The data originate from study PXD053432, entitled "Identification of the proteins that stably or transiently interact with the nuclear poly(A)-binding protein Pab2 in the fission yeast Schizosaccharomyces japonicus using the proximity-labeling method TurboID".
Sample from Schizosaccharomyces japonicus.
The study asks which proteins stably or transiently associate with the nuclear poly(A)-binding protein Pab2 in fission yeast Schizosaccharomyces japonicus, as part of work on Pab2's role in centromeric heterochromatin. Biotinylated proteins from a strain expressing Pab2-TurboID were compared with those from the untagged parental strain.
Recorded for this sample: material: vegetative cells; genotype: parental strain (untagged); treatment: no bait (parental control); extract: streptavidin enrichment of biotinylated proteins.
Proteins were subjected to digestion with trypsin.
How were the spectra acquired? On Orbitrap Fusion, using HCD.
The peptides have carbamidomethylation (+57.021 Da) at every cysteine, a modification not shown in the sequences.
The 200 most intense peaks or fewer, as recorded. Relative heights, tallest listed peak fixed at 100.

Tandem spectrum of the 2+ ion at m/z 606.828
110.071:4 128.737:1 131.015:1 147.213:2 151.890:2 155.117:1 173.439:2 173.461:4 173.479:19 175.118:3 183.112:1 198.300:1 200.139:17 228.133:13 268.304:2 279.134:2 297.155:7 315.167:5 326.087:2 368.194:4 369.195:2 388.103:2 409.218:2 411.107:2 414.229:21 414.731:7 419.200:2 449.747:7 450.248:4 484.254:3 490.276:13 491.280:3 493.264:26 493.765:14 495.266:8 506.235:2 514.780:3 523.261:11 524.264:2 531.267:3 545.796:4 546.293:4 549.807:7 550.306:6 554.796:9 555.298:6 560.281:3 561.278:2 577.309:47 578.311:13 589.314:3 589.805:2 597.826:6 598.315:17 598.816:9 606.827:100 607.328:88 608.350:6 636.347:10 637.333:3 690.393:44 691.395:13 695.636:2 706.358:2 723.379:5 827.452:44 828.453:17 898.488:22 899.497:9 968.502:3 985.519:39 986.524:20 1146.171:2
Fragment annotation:
mz,ion
175.118,y1
490.276,y4
577.309,y5
690.393,y6
827.452,y7
414.229,y7++
898.488,y8
449.747,y8++
985.519,y9
493.264,y9++
549.807,y10++
228.133,b2
315.167,b3
523.261,b5
636.347,b6
723.379,b7
560.281,y5-NH3
968.502,y9-NH3
484.254,y9-H2O++
297.155,b3-H2O
368.194,b4-H2O
506.235,b5-NH3
706.358,b7-NH3
200.139,a2
495.266,a5
608.350,a6
597.826,precursor-H2O++
598.315,precursor-NH3++
606.827,precursor++
409.218,int LSAH
110.071,Imm-H
369.195,b4-H2O iso1
414.731,y7++ iso1
450.248,y8++ iso1
491.280,y4 iso1
493.765,y9++ iso1
524.264,b5 iso1
550.306,y10++ iso1
578.311,y5 iso1
598.816,precursor-NH3++ iso1
607.328,precursor++ iso1
691.395,y6 iso1
828.453,y7 iso1
899.497,y8 iso1
986.524,y9 iso1
First choice: NLSAHLSPAFR (secure)
Modified residues: none; Theoretical neutral mass: 1211.6411 Da; Explained intensity: 89%; Backbone bonds with an ion: 8 of 10; Measured neutral mass: 1211.641 Da